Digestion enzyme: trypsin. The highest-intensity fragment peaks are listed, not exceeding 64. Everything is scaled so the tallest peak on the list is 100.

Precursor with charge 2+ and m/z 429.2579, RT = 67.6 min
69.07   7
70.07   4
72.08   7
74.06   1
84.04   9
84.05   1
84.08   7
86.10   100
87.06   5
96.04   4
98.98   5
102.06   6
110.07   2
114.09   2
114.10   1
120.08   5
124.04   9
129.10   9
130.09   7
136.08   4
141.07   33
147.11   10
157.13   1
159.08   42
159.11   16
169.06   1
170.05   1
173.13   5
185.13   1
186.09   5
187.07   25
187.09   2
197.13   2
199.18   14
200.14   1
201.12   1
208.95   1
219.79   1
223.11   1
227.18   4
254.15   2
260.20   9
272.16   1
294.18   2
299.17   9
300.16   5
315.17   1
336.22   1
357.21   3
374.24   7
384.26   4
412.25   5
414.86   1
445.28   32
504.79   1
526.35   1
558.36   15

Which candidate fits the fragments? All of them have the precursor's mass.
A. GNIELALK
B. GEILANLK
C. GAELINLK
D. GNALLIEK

Candidate B: GEILANLK.

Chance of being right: 0.99
Peak assignments:
y1 147.11
y2 260.20
y3 374.24
y4 445.28
y5 558.36
y6^2 336.22
b2 187.07
b3 300.16
y1-18 129.10
y1-17 130.09
y3-17 357.21
b2-18 169.06
a2 159.08
a3 272.16
internal LA-28 157.13
internal LA 185.13
internal AN 186.09
internal IL-28 199.18
internal IL 227.18
internal LAN 299.17
internal ILAN 412.25
imm(E-18) 84.04
imm(K-17) 84.08
imm(L/I) 86.10
imm(N) 87.06
imm(E) 102.06